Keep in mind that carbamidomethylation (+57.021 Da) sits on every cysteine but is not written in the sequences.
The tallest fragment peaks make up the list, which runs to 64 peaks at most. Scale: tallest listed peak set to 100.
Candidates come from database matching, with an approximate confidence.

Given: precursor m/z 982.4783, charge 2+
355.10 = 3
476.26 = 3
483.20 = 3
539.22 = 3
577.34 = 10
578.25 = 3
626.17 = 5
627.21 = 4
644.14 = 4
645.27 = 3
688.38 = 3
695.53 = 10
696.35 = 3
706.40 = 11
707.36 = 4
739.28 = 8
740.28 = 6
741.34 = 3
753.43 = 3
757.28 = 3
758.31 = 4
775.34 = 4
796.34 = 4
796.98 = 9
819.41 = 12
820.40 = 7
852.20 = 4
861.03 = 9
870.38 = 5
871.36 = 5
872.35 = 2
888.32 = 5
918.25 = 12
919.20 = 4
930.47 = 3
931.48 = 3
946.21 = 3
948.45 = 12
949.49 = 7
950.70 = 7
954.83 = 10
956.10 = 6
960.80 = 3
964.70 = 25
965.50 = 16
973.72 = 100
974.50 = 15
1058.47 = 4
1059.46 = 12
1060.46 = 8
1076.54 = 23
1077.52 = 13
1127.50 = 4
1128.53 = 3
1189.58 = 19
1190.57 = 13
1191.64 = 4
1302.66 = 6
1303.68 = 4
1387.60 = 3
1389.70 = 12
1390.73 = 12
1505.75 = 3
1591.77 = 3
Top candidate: ENESDSLIQELETSNKK
Confidence in the match: firm, 99%
Formula: C80H134N22O35
Theoretical neutral mass: 1962.9382 Da
Precursor mass error: +2.0 ppm
Share of listed intensity explained: 72%
Backbone bonds with an ion: 12 of 16
Order taken from the database: S4-D5, S14-K17
What each peak is: 973.72 = p-H2O++, 1076.54 = y9, 1189.58 = y10, 1190.57 = y10 isotope, 1077.52 = y9 isotope, 1059.46 = y9-NH3, 819.41 = y7, 948.45 = y8, 1389.70 = y12, 1390.73 = y12 isotope, 918.25 = y16++, 706.40 = y6, 577.34 = y5, 695.53 = y12++, 861.03 = y15++, 1060.46 = y9-NH3 isotope, 949.49 = y8 isotope, 820.40 = y7 isotope, 1302.66 = y11, 871.36 = b8-NH3, 870.38 = b8-H2O, 888.32 = b8, 1303.68 = y11 isotope, 1127.50 = b10-H2O, 707.36 = y6 isotope, 644.14 = b6-H2O, 796.34 = y14++, 1058.47 = y9-H2O, 758.31 = b7-NH3, 775.34 = b7, 476.26 = y4, 930.47 = y8-H2O, 931.48 = y8-NH3, 355.10 = b3-H2O, 688.38 = y6-H2O, 578.25 = y5 isotope, 1387.60 = b12, 757.28 = b7-H2O, 1591.77 = y14, 872.35 = b8-NH3 isotope

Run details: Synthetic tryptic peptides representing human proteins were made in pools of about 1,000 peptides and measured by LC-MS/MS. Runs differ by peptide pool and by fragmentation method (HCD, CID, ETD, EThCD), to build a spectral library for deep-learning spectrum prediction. The sample: run type: standard; material: synthetic tryptic peptide pool. Spectra from Orbitrap Fusion ETD, fragmentation method CID. Fragment tolerance: 0.5 m/z. No biological sample was used; the peptides were synthesised.